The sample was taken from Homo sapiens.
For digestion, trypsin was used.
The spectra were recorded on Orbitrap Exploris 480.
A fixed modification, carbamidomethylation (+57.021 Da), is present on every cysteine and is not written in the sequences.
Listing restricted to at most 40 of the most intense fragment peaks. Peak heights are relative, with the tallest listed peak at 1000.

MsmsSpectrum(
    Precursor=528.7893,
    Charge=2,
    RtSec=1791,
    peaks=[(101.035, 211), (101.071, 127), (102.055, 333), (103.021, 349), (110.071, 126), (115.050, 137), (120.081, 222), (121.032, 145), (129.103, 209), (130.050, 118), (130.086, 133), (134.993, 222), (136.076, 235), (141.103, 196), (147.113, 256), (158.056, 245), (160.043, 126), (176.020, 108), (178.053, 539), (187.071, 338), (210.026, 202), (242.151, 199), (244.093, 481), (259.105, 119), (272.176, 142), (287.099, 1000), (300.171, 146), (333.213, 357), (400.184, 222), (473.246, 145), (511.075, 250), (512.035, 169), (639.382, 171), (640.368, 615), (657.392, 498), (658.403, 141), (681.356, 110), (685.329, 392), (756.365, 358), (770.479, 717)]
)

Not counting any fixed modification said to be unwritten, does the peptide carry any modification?
Yes, record carbamylation on the N-terminus.

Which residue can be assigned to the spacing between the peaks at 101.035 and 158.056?
Here the gap is 57.021, a match for glycine (G) with its residue mass of 57.021.

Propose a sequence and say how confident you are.
1) (+43.01)-GGEIQPVSVK, probability 0.85

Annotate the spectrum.
y1 +K (147.113), y3 +SV (333.213), y6 +QPV (657.392), y7 +I (770.479), b1 +(+43.01)-G (101.035), b2 +G (158.056), b3 +E (287.099), b4 +I (400.184), y1-18 (129.103), y1-17 (130.086), y6-18 (639.382), y6-17 (640.368), a3 (259.105), internal GE (187.071), internal IQ (242.151), imm. Q (101.071), imm. E (102.055)

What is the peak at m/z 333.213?
Identity of m/z 333.213: y3 - the last 3 residues (SVK), charge 1+.